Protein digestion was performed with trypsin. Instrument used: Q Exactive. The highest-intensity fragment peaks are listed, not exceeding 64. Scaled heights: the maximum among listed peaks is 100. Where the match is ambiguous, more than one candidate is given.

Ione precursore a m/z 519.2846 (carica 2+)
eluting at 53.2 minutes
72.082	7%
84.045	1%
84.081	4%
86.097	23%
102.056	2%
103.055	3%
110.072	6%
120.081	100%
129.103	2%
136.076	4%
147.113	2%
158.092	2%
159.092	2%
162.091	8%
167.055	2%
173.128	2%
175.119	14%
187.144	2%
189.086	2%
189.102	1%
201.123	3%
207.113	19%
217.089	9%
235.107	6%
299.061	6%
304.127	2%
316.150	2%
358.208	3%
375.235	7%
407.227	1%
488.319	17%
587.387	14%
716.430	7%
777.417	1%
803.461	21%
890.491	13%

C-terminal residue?
Arginine [R].

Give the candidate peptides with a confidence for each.
FSSEVISLR 99%

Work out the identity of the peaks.
immonium V	72.082
immonium E-H2O	84.045
immonium L/I	86.097
immonium E	102.056
immonium F	120.081
y1-NH3	158.092
int IS-CO	173.128
y1	175.119
int IS	201.123
a2	207.113
b2	235.107
b3-H2O	304.127
int SEV	316.150
y3-NH3	358.208
y3	375.235
y4	488.319
y5	587.387
y6	716.430
y7	803.461
y8	890.491

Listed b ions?
b2.

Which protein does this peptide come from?
(thale cress) hypothetical protein (AT9943_LOCUS8805, A0A7G2EEL2), residues 344 to 352; the same sequence is also encoded elsewhere (other genes: 2).

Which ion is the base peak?
At m/z 120.081: immonium F, corresponding to the immonium ion of phenylalanine.